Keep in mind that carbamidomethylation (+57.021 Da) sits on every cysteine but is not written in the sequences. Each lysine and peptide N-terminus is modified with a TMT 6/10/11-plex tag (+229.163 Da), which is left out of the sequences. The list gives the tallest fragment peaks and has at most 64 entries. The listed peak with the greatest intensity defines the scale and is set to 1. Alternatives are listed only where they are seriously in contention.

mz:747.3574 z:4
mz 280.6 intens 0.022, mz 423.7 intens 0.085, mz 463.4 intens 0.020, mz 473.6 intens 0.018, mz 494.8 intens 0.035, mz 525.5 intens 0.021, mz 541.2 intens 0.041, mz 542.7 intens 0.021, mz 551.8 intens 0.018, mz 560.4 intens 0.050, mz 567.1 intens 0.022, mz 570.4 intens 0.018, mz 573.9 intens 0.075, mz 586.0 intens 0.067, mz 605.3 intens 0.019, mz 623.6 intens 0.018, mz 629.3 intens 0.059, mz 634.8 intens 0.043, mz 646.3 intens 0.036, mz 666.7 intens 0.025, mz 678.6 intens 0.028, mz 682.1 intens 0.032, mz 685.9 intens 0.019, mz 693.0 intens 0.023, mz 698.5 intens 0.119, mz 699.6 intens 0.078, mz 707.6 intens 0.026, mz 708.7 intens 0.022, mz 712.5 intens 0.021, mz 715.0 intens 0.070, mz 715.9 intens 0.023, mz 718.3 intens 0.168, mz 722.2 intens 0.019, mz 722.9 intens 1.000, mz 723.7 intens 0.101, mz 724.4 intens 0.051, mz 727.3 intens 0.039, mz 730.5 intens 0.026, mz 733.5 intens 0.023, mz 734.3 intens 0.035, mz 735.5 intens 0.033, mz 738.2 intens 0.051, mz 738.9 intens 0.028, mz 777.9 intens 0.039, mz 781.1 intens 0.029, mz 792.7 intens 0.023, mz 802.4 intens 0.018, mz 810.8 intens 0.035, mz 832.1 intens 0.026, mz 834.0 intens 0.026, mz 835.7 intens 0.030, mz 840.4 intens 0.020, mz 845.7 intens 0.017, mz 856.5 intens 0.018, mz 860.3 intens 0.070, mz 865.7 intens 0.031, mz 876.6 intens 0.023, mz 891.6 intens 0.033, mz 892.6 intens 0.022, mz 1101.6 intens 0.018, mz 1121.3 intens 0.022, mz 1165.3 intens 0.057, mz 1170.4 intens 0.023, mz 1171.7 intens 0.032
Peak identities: 463.4 [y2 +SK]; 560.4 [y3 +P]; 646.3 [b4]; 891.6 [b7 +TSG]; 1101.6 [b9 +PL]; 1165.3 [b18-H3PO4 2+]; 718.3 [y8 2+ or y15 3+]; 722.9 [p-H3PO4 4+]; 892.6 [b7 isotope]
First choice: TESVTSGPLS(+79.97)PEGS(+79.97)PSKS(+79.97)PSK
How sure: tentative
Competing matches: TESVTSGPLS(+79.97)PEGSPS(+79.97)KS(+79.97)PSK [speculative]; TESVTSGPLS(+79.97)PEGS(+79.97)PS(+79.97)KSPSK [speculative]

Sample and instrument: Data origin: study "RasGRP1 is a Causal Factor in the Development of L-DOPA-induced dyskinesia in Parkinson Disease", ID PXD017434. Material from Mus musculus was analysed. Digestion enzyme: trypsin. The measurements used Orbitrap Fusion as the mass spectrometer and CID for fragmentation. Expect fragment mass errors of up to 0.5 m/z.